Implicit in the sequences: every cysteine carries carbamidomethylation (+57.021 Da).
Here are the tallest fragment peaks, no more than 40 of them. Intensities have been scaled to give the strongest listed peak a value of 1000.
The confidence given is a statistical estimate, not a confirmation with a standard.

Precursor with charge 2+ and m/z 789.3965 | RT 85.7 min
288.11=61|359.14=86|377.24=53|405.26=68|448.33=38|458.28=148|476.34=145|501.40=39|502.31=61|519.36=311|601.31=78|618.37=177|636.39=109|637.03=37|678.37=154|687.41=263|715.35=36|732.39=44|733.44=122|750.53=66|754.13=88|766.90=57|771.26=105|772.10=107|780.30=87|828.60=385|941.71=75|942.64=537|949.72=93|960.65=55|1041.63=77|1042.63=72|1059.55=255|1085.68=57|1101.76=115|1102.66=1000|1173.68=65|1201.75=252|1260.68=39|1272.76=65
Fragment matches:
ion	m/z
y3 +SYK[Label:13C(6)15N(2)]	405.26
y4 +N	519.36
y7 +PLV	828.60
y8 +N	942.64
y9 +C	1102.66
y10 +V	1201.75
y11 +A	1272.76
y11(2+)	637.03
y12(2+) +T	687.41
b4	377.24
b5 +V	476.34
b6 +C	636.39
b7 +N	750.53
b9 +PL	960.65
b10 +V	1059.55
b11 +N	1173.68
b12 +S	1260.68
y4-H2O	501.40
y4-NH3	502.31
y9-NH3	1085.68
y12-H2O(2+)	678.37
b3-H2O	288.11
b4-H2O	359.14
b5-H2O	458.28
b7-H2O	732.39
b7-NH3	733.44
b10-H2O	1041.63
a5	448.33
b6-H2O or y5	618.37
precursor-H2O(2+)	780.30
Top hit: GFTAVCNPLVNSYK[Label:13C(6)15N(2)]
Conf.: 99%
Other candidates: nothing close
PTMs: a heavy SILAC label on K14
Calculated mass: 1576.7799 Da
Error: -0.9 ppm
Explained intensity: 85%
Bond coverage: 10 of 13
Measured neutral mass: 1576.778 Da
Order not shown by the fragments: G1-F2, P8-L9, Y13-K14

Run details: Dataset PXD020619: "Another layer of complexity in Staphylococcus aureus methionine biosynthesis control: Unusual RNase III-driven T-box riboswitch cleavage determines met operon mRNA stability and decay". The sample was sourced from Staphylococcus aureus subsp. aureus str. Newman. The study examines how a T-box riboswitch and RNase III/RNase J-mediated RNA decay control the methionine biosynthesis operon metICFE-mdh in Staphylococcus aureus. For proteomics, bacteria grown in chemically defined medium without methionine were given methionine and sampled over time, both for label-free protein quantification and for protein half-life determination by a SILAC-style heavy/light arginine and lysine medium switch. Enzyme: trypsin. Precursor fragmentation: CID. MS2 resolution: low (0.5 m/z tolerance).